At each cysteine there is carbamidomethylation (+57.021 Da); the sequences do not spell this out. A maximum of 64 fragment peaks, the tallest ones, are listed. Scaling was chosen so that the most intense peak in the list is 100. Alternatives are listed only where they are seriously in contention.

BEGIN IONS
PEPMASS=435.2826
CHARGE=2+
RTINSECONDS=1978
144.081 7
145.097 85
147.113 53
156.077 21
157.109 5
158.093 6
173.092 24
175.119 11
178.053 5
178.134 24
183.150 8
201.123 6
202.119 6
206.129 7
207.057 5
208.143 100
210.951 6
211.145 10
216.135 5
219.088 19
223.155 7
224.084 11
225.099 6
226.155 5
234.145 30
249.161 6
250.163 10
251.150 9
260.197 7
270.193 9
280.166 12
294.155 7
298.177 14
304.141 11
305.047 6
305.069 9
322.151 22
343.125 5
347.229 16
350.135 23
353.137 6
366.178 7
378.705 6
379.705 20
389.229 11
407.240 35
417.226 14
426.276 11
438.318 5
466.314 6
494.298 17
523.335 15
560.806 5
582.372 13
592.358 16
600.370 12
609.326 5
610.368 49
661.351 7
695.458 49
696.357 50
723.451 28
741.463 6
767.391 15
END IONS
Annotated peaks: 147.113 [y1], 260.197 [y2], 270.193 [b2], 347.229 [y3], 426.276 [precursor-H2O^2], 438.318 [a4], 466.314 [b4], 523.335 [b5], 582.372 [a6], 592.358 [b6-H2O], 600.370 [y6], 610.368 [b6], 695.458 [a7], 723.451 [b7]
Matches:
  RIPVGSLK (prob. 99%)
Mods: none
Formula: C39H72N12O10
Precursor mass error: +1.4 ppm
Bonds covered: 5 of 7
Residues the ladder does not order: R1-I2, P3-V4
Another precursor seems to contribute: TASDFISK/2 at m/z 434.73, with 173.092 [b2], 234.145 [y2], 494.298 [y4], 609.326 [y5], 696.357 [y6], 767.391 [y7]

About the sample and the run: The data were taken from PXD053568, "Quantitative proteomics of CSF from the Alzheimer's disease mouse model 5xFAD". The sample is from Mus musculus. The study tests how amyloid pathology in the 5xFAD Alzheimer's disease mouse model changes the cerebrospinal fluid proteome, using an improved CSF collection method. CSF from 7-month-old 5xFAD mice and wild-type littermates (n = 5 each) was analysed by label-free LC-MS/MS with both data-dependent and data-independent acquisition. The protease used was trypsin. Measured on Q Exactive HF (HCD).